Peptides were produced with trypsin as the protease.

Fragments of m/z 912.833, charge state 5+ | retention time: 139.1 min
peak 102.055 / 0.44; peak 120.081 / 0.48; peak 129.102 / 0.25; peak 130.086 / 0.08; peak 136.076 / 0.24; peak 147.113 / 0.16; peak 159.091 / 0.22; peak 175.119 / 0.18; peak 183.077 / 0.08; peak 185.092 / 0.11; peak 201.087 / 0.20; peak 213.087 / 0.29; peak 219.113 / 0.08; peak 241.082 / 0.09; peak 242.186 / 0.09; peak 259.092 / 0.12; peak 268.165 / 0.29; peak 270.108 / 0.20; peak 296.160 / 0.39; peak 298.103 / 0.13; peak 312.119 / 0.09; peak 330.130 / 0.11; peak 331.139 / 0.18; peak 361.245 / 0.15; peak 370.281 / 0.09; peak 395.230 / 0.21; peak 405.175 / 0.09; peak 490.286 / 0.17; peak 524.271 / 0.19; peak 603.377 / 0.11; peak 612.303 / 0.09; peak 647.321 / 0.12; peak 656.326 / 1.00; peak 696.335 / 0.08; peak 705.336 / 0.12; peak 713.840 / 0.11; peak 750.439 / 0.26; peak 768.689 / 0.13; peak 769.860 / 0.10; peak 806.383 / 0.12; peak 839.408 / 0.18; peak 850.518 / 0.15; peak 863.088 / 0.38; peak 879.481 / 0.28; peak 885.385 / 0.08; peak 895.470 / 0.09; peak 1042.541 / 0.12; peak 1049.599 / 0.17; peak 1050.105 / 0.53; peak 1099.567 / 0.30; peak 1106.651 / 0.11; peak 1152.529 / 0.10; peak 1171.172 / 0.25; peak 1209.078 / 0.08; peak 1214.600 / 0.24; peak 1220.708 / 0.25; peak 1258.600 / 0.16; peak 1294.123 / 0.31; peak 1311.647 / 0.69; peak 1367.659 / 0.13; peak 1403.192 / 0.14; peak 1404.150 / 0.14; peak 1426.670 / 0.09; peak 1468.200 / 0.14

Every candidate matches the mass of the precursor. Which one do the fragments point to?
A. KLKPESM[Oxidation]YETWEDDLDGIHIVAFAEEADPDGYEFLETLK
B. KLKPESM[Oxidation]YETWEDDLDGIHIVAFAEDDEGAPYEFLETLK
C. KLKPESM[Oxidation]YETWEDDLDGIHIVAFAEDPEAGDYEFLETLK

Answer: A

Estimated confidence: 99%
Annotation: 102.055 [imm E], 120.081 [imm F], 129.102 [y_1-H2O], 130.086 [y_1-NH3], 136.076 [imm Y], 147.113 [y_1], 159.091 [imm W], 183.077 [internal AE-H2O], 185.092 [internal DP-CO], 201.087 [internal AE], 213.087 [internal DP], 219.113 [internal AF], 241.082 [internal EE-H2O], 242.186 [b_2], 259.092 [internal EE], 270.108 [internal PDG], 312.119 [internal AEE-H2O], 330.130 [internal AEE], 361.245 [y_3], 370.281 [b_3], 490.286 [y_4], 603.377 [y_5], 612.303 [b_10^2], 647.321 [y_11-H2O^2], 656.326 [y_11^2], 696.335 [b_11-H2O^2], 705.336 [b_11^2], 713.840 [y_12^2], 750.439 [y_6], 768.689 [b_19^3], 769.860 [b_12^2], 806.383 [b_20^3], 839.408 [b_21^3], 863.088 [b_22^3], 879.481 [y_7], 1042.541 [y_8], 1099.567 [y_9], 1152.529 [b_19^2], 1209.078 [b_20^2], 1214.600 [y_10], 1258.600 [b_21^2], 1294.123 [b_22^2], 1311.647 [y_11], 1367.659 [b_23^2], 1403.192 [b_24^2], 1426.670 [y_12]